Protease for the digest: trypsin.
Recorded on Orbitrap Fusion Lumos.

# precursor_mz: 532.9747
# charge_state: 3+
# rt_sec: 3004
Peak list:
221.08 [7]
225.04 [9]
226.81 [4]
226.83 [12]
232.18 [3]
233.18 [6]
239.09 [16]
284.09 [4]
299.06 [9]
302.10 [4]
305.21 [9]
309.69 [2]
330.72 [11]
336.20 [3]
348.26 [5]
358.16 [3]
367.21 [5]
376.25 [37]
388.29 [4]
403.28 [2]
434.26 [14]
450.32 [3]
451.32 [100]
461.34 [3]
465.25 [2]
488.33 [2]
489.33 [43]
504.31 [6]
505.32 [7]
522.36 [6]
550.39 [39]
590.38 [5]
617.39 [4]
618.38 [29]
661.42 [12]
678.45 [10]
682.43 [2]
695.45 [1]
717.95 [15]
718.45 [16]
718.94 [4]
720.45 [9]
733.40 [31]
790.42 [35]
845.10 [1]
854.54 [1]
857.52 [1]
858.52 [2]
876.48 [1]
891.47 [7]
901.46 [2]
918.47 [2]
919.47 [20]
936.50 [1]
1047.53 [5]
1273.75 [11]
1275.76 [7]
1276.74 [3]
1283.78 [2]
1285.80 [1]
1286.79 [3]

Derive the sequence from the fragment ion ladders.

The uncharged mass of the precursor at m/z 532.9747 (3+) is 1595.902 Da.

y ladder, read from the C-terminal end, beginning with water plus a proton (19.018):
y1 451.32: +432.30 = K(+304.21)
y2 550.39: +99.07 = V
y3 678.45: +128.06 = Q
Remaining mass between the last y ion and MH+: 918.46 = a stretch of undetermined residues

Reading from the N-terminal end, the b series starts at a proton (1.007):
b1 376.25: +375.24 = A with the terminal +304.21
b2 489.33: +113.08 = L/I
b3 618.38: +129.05 = E
b4 733.40: +115.02 = a mass that would fit D
b5 790.42: +57.02 = G
b6 919.47: +129.05 = E
b7 1047.53: +128.06 = Q
Final b -> MH+ less water: 531.37 = perhaps K(+304.21) + V (order unknown)

Reading, N- to C-terminus: (tmtpro)-ALE{115.02}GEQVK(tmtpro) (unresolved stretches are given as masses). L = Leu or Ile.

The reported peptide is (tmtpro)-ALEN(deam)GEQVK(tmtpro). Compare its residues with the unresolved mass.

The gap of 115.02 is N(deam), calculated 115.027.
Its calculated mass is 1595.902 Da, and the precursor gives 1595.902.

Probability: 99%
Marked peaks: 284.09 (int EN(deam)G-18), 302.10 (int EN(deam)G), 305.21 (tag ion), 348.26 (a1), 358.16 (int LEN(deam)), 376.25 (b1), 451.32 (y1), 461.34 (a2), 489.33 (b2), 550.39 (y2), 590.38 (a3), 618.38 (b3), 661.42 (y3-17), 678.45 (y3), 733.40 (b4), 790.42 (b5), 891.47 (a6), 901.46 (b6-18), 919.47 (b6), 1047.53 (b7)